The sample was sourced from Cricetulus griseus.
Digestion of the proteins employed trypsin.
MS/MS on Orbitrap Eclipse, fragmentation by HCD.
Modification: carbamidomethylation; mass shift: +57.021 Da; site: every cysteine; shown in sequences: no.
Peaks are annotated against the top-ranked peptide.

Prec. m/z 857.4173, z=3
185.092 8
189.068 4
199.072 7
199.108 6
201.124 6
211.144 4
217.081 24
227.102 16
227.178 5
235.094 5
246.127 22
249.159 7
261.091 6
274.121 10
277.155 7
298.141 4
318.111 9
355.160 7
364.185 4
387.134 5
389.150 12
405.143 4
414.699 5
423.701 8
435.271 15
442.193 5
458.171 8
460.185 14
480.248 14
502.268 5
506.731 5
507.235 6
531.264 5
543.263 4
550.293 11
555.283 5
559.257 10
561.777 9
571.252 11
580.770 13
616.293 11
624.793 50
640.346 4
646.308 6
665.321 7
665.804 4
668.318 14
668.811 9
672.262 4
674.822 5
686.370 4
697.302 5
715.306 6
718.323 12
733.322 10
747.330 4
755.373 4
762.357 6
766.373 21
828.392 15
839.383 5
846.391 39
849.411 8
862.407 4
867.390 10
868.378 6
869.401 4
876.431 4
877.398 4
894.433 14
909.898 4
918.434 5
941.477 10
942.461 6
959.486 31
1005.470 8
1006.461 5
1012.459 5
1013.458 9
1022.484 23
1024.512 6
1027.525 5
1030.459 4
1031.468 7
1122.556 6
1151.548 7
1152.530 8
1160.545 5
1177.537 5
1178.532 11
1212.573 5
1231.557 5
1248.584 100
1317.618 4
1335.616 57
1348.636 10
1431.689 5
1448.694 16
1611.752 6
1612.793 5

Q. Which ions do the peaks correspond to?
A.
185.092: int. SP
199.072: int. TD-H2O
199.108: int. PE-CO
201.124: int. SL
217.081: int. TD
227.102: int. PE
246.127: a(2)+
249.159: int. LY-CO
274.121: b(2)+
277.155: int. LY
355.160: int. PEQ
364.185: int. YLS
389.150: b(3)+
435.271: y(3)+
442.193: int. SPEQ
460.185: b(4)+
550.293: y(4)+
559.257: b(5)+
616.293: y(10)-NH3++
624.793: y(10)++
665.321: y(5)+
668.318: y(11)++
715.306: b(7)-H2O+
733.322: b(7)+
766.373: y(6)+
828.392: b(8)-H2O+
846.391: b(8)+
876.431: y(7)-H2O+
877.398: y(7)-NH3+
894.433: y(7)+
941.477: b(9)-H2O+
959.486: b(9)+
1005.470: y(8)-NH3+
1022.484: y(8)+
1122.556: b(10)+
1151.548: y(9)+
1231.557: y(10)-NH3+
1248.584: y(10)+
1317.618: y(11)-H2O+
1335.616: y(11)+
1431.689: y(12)-NH3+
1448.694: y(12)+
1611.752: y(13)+

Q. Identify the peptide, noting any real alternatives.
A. CLDAVSSLLYLSPEQQTDDFLR [0.99]